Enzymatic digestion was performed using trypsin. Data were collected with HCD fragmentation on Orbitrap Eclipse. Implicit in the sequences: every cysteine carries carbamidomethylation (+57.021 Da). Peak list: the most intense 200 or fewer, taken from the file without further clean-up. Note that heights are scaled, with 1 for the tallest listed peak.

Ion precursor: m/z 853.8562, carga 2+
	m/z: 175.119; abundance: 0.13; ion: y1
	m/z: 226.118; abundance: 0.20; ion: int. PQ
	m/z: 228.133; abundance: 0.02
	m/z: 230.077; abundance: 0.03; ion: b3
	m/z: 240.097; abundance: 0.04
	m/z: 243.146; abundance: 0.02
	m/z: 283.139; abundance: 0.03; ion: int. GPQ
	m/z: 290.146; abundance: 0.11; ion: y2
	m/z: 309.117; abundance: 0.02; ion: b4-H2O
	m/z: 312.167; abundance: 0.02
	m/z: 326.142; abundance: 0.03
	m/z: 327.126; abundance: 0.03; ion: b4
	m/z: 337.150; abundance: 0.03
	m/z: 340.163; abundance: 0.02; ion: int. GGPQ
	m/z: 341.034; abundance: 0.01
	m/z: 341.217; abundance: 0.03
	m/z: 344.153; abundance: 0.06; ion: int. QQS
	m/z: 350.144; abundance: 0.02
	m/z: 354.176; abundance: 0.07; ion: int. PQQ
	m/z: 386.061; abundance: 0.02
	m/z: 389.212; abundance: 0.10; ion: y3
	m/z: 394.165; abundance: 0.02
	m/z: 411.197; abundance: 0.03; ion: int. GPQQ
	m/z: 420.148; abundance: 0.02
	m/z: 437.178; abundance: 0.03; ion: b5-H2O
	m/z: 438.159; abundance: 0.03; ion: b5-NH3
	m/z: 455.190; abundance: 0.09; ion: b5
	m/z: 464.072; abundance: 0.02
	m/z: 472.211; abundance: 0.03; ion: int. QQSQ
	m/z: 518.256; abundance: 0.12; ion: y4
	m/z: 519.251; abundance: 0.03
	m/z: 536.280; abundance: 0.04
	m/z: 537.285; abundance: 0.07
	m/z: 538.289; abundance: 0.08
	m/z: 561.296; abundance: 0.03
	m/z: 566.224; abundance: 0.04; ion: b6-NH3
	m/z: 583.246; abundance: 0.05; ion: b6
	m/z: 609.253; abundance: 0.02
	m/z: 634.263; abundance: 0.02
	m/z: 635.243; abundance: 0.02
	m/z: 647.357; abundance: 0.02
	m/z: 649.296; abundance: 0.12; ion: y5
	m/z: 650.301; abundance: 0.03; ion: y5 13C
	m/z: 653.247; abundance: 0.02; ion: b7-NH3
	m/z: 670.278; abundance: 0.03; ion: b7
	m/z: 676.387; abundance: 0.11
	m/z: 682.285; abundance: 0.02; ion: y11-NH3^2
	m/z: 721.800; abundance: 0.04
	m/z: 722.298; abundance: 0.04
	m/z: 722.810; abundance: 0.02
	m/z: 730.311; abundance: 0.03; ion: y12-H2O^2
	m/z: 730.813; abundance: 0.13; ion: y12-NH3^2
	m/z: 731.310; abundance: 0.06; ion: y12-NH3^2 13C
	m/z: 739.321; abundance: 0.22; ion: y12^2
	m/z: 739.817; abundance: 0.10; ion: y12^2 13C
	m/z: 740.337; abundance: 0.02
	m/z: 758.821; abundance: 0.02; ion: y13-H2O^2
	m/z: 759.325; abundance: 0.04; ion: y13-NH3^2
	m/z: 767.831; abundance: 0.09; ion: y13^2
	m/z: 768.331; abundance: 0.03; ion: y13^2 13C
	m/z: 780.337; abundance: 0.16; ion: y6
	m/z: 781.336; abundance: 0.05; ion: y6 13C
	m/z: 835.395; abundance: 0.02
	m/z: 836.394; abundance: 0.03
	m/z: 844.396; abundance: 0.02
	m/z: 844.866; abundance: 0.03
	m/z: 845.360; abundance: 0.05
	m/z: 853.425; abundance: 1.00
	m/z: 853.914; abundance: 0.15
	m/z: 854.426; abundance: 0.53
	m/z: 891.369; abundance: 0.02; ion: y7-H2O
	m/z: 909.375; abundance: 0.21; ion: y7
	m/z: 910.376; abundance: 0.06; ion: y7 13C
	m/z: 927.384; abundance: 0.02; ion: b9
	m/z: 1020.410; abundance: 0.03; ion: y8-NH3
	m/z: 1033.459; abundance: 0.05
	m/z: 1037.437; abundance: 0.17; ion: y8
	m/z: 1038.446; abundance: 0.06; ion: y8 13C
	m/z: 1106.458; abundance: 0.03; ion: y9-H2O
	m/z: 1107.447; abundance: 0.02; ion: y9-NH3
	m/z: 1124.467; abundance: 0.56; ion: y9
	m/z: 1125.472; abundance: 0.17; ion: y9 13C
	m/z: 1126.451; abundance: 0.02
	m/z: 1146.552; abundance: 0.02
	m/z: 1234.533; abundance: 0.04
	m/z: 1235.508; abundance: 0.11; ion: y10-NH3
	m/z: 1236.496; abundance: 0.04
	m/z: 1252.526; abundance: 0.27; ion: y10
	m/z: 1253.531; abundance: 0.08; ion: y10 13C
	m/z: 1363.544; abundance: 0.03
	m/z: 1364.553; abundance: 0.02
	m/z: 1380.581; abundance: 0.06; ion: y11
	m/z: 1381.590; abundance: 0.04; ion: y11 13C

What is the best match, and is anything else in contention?
DGGPQQSQEMMEVDR
Reliability: almost certain, 99%

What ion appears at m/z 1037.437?
The peak at m/z 1037.437 is the ion y8, which here means the last 8 residues (QEMMEVDR), charge 1+.